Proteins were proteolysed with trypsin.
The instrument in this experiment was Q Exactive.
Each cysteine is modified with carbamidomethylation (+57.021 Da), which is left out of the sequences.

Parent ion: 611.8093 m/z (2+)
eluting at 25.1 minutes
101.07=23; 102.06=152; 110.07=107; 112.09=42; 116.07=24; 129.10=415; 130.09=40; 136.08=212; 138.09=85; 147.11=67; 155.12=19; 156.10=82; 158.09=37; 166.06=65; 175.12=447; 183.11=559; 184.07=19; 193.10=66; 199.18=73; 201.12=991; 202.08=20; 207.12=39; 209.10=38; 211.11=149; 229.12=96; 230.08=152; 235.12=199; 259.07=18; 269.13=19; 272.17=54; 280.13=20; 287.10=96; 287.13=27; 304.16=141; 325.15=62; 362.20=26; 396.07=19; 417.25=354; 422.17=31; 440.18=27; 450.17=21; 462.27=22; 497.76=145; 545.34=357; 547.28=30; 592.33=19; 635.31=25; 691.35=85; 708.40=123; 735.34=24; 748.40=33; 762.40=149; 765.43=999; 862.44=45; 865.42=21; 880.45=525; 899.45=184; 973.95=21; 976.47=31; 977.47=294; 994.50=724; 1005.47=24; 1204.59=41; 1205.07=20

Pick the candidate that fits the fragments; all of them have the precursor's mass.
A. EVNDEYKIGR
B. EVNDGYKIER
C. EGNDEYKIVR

Chosen: B (EVNDGYKIER). Matched b and y ions stand at 7 for A, 11 for B and 2 for C.

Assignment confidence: 0.99
Fragment ions: 175.12 (y1), 304.16 (y2), 417.25 (y3), 545.34 (y4), 708.40 (y5), 765.43 (y6), 880.45 (y7), 994.50 (y8), 497.76 (y8(2+)), 547.28 (y9(2+)), 229.12 (b2), 158.09 (y1-17), 287.13 (y2-17), 748.40 (y6-17), 862.44 (y7-18), 977.47 (y8-17), 211.11 (b2-18), 325.15 (b3-18), 440.18 (b4-18), 102.06 (a1), 201.12 (a2), 202.08 (int(ND-28)), 230.08 (int(ND)), 287.10 (int(NDG)), 462.27 (int(GYKI)), 112.09 (imm R-17), 136.08 (imm Y)